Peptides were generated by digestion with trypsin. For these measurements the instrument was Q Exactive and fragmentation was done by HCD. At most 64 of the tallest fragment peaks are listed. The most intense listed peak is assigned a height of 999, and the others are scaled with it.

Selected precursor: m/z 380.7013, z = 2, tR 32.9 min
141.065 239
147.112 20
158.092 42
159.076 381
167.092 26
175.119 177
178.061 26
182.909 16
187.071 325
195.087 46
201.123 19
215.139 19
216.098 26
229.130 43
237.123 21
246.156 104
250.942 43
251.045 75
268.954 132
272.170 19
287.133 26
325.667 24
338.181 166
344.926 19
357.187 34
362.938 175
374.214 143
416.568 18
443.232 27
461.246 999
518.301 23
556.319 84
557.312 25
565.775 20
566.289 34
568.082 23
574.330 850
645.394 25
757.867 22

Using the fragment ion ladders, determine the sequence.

Precursor at m/z 380.7013 and 2+, hence neutral mass 759.388 Da.

y ions, from the C-terminus, starting at water plus a proton (19.018):
y1 175.119: +156.101 = R
y2 246.156: +71.037 = A
y3 374.214: +128.058 = Q
y4 461.246: +87.032 = S
y5 574.330: +113.084 = L/I
From the end of the y ladder to the whole peptide (MH+): 186.07 = a gap, perhaps W, or A + D, or E + G

Together the steps give (186.07 Da)LSQAR, with each open stretch written as its mass. Leu and Ile weigh the same, so both are written L.

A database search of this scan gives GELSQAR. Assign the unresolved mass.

186.07: GE, 186.064 by calculation
The whole peptide comes to 759.388 Da, against 759.388 measured.

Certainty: firm
Fragment ions: y(1)+ = 175.119, y(2)+ = 246.156, y(3)+ = 374.214, y(4)+ = 461.246, y(5)+ = 574.330, b(2)+ = 187.071, y(1)-NH3+ = 158.092, y(2)-NH3+ = 229.130, y(3)-NH3+ = 357.187, y(4)-H2O+ = 443.232, y(5)-H2O+ = 556.319, a(2)+ = 159.076, LS internal = 201.123, SQ internal = 216.098, SQA internal = 287.133